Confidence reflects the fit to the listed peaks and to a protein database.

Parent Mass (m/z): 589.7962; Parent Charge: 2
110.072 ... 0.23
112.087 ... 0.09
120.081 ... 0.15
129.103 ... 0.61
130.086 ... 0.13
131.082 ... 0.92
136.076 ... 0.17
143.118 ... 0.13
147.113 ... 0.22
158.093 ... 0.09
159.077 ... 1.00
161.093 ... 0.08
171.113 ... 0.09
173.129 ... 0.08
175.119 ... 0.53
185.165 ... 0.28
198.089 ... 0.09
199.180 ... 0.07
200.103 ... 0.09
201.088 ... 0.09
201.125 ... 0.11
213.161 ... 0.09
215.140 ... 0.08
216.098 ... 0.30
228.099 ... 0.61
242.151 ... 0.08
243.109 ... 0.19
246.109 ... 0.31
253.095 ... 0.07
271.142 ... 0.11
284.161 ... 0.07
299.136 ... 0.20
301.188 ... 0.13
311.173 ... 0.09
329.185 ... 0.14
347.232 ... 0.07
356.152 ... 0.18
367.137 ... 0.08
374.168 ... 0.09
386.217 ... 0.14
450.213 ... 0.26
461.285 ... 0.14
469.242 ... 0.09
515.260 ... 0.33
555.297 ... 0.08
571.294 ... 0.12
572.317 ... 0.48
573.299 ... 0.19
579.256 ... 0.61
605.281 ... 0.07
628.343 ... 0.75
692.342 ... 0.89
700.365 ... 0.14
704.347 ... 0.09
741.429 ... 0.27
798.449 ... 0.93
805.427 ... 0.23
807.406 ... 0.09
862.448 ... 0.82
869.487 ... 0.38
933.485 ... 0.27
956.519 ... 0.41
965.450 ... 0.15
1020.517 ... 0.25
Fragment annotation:
112.087: immonium R-NH3
131.082: a2
143.118: int. GL-CO
158.093: y1-NH3
159.077: b2
171.113: int. GL
175.119: y1
198.089: int. SAG-H2O
216.098: int. SAG
228.099: b3-H2O
242.151: int. AGL
246.109: b3
299.136: b4-H2O
329.185: int. SAGL
374.168: b5
386.217: y3-CH4SO
450.213: y3
469.242: b6-H2O
515.260: y4-CH4SO
579.256: y4
628.343: y5-CH4SO
692.342: y5
741.429: y6-CH4SO
798.449: y7-CH4SO
805.427: y6
862.448: y7
869.487: y8-CH4SO
933.485: y8
956.519: y9-CH4SO
1020.517: y9
Best candidate: SASAGLLEQM[Oxidation]R (confidence 0.99)
Modified residues: oxidation on M10; Formula: C47H83N15O18S; Intensity explained: 69%; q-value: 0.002; Taxon: Homo sapiens; Neutral mass: 1177.578 Da; Specificity: one end was not made by the enzyme; Residues whose order the peaks leave open: S1-A2, Q9-M10

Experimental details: Sample from Homo sapiens. The sample: material: integrin adhesion complexes from keratinocytes; time: 72 h culture; extract: DTBP-crosslinked integrin adhesion complex isolation, in-gel trypsin digestion. Digested with trypsin. Spectra from Q Exactive HF.